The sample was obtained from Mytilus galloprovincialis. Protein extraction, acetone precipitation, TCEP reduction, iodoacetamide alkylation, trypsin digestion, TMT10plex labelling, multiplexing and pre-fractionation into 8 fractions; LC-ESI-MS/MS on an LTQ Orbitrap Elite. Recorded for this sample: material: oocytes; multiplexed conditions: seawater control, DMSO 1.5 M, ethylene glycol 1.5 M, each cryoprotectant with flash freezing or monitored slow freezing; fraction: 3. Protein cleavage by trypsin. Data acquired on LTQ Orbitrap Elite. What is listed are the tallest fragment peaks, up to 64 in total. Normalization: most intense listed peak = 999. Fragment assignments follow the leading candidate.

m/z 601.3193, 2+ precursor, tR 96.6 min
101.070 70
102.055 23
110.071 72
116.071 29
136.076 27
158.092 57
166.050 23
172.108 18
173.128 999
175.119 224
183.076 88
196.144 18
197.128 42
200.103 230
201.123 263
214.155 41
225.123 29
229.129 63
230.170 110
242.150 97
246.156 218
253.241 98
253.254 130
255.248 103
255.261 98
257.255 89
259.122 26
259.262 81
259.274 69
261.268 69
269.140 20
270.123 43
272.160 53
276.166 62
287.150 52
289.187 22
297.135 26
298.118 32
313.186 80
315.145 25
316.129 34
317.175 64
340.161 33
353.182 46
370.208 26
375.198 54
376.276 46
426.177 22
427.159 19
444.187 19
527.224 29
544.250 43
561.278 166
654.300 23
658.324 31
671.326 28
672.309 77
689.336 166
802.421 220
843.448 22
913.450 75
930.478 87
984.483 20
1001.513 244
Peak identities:
y1	175.119
y2	246.156
y3	375.198
y4	561.278
y5	689.336
y6	802.421
y7	930.478
y8	1001.513
b2	201.123
b3	272.160
y1-NH3	158.092
y2-NH3	229.129
y4-NH3	544.250
y5-H2O	671.326
y5-NH3	672.309
y7-NH3	913.450
y8-NH3	984.483
a2	173.128
int. AQ-CO	172.108
int. AQ	200.103
int. QL-CO	214.155
int. QL	242.150
int. QW-CO	287.150
int. WE-H2O	298.118
int. IAQ	313.186
int. QW	315.145
int. WE	316.129
int. QLQ	370.208
int. QWE-H2O	426.177
int. QWE	444.187
imm Q	101.070
imm E	102.055
Ranked matches:
1. SIAQLQWEAR	99%
Molecular formula: C53H84N16O16
Calculated monoisotopic mass: 1200.6251 Da
Precursor mass error: -0.9 ppm
Explained intensity: 69%
Bonds covered: 8 of 9
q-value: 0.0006
Source protein: Vitellogenin (MGAL_10B083961, A0A8B6F3S5)
Taxon: Mytilus galloprovincialis